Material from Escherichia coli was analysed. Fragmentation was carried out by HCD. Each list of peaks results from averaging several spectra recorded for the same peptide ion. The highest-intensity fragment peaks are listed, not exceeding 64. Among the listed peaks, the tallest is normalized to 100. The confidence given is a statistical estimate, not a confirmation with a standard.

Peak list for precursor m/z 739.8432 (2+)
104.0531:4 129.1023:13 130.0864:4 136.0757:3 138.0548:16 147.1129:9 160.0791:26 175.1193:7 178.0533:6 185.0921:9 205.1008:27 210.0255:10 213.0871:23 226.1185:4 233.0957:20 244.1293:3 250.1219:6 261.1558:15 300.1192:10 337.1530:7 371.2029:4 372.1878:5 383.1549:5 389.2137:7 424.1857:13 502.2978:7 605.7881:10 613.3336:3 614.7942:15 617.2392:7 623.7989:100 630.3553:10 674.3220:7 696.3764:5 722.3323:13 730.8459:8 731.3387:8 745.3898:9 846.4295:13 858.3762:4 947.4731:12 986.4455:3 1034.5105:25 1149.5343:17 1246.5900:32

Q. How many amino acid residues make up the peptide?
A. The peptide has 13 residues.

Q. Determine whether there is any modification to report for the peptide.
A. No modification to report.

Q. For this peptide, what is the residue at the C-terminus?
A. K (lysine).

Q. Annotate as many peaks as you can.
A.
- y1, 147.1129
- y2, 261.1558
- y3, 389.2137
- y4, 502.2978
- y5, 630.3553
- y6, 745.3898
- y7, 846.4295
- y8, 947.4731
- y9, 1034.5105
- y10, 1149.5343
- y11, 1246.5900
- y11++, 623.7989
- y12++, 674.3220
- b2, 233.0957
- y1-H2O, 129.1023
- y1-NH3, 130.0864
- y2-NH3, 244.1293
- y3-H2O, 371.2029
- y3-NH3, 372.1878
- y5-NH3, 613.3336
- y11-H2O++, 614.7942
- a2, 205.1008
- internal PD-CO, 185.0921
- internal PD, 213.0871
- internal PDS, 300.1192
- internal PDSTTD, 617.2392
- immonium M, 104.0531

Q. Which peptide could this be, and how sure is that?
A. MTPDSTTDQLQNK
Match probability: 0.99